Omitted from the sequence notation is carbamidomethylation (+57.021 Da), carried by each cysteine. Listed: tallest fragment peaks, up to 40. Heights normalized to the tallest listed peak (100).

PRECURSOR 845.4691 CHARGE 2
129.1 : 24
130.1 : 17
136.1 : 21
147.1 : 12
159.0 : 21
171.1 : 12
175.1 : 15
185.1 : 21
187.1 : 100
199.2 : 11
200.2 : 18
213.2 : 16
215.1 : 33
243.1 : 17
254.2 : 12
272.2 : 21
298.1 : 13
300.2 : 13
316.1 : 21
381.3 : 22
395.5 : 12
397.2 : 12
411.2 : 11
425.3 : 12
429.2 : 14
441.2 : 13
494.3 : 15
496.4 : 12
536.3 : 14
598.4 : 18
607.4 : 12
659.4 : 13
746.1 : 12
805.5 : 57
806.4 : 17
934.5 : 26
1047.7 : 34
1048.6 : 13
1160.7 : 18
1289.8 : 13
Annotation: 129.1 -> y1-H2O, 136.1 -> immonium Y, 147.1 -> y1, 187.1 -> a2, 200.2 -> y2-H2O, 215.1 -> b2, 254.2 -> b3-H2O, 272.2 -> b3, 381.3 -> y3, 494.3 -> y4, 607.4 -> y5, 805.5 -> y7, 806.4 -> y7 isotope, 934.5 -> y8, 1047.7 -> y9, 1048.6 -> y9 isotope, 1160.7 -> y10, 1289.8 -> y11
Match: TLGEELLEPTLIYAK (very high, 99%)
PTMs: none
Calculated monoisotopic mass: 1688.9237 Da
Share of listed intensity explained: 59%
Backbone bonds with an ion: 11 of 14
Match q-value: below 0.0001
Protein match: Phosphoribosylformylglycinamidine cyclo-ligase (purM, A0R4D8)
Residues: 225-239
Organism: Mycolicibacterium smegmatis
Precursor neutral mass: 1688.924 Da
Residues whose order the peaks leave open: T1-L2, P9-T10, Y13-A14

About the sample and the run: The sample was sourced from Mycolicibacterium smegmatis. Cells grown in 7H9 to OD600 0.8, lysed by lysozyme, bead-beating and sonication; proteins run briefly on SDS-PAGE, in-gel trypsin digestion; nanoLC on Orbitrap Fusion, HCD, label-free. Proteins were digested with trypsin. Which instrument? Orbitrap Fusion. Expect fragment mass errors of up to 0.5 m/z.